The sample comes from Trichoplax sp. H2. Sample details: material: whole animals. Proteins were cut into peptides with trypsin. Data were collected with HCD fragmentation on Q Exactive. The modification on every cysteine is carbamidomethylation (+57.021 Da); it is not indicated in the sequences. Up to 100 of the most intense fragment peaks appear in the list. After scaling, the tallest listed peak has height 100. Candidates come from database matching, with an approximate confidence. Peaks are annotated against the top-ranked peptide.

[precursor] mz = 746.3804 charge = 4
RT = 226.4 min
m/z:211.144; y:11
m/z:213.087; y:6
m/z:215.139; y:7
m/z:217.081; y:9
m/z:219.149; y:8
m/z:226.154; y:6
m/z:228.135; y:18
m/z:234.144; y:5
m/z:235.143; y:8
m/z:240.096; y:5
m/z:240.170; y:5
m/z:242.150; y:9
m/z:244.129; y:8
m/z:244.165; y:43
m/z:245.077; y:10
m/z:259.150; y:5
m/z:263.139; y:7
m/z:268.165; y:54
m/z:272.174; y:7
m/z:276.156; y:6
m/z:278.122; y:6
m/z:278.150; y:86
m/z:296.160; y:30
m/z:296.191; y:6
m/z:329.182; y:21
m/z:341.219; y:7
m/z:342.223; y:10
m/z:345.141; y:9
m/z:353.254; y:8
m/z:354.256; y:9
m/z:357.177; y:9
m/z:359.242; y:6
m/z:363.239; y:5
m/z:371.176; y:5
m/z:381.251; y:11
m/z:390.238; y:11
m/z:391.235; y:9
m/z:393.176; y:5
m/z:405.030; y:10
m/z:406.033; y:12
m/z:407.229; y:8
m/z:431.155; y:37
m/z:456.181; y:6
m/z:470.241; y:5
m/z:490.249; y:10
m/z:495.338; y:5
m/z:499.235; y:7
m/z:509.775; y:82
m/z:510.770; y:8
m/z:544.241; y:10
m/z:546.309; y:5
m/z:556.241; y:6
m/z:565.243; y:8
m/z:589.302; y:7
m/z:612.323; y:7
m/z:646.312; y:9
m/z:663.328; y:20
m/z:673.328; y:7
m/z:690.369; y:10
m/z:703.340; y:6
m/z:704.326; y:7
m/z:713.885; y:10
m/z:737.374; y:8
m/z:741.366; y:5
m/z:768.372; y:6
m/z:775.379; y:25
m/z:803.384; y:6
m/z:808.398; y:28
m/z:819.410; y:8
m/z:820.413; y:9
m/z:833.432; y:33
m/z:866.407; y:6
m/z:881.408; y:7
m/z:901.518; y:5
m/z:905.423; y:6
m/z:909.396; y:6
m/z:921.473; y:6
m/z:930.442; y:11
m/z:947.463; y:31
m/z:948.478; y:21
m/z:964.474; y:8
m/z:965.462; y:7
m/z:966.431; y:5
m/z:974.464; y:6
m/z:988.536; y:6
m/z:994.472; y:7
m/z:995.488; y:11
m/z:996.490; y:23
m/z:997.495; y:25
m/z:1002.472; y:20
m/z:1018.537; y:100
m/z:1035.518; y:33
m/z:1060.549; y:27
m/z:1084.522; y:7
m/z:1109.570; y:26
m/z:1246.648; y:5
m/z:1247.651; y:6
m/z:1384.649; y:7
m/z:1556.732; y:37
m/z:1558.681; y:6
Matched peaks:
244.165	y2
407.229	y3
808.398	y6
921.473	y7
1018.537	y8
509.775	y8++
713.885	y12++
244.129	b3
1084.522	b11
1556.732	b15
226.154	y2-H2O
556.241	b6-H2O
974.464	b19-NH3++
268.165	internal-PAV
278.150	internal-PPT-H2O
296.160	internal-PPT
345.141	internal-QTD
371.176	internal-PIC
499.235	internal-PICQ
565.243	internal-CQLY
775.379	internal-PICQLY
ID: TAASDQDKPAVQQTDPPTIPICQLYPK
Confidence: 0.90
Modified residues: only the fixed ones; Calculated mass: 2981.4804 Da; Precursor error: +4.0 ppm; Intensity explained: 41%; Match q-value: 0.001; Source protein: Methionine aminopeptidase 2 (TRIADDRAFT_61709, B3SBR5); Measured neutral mass: 2981.492 Da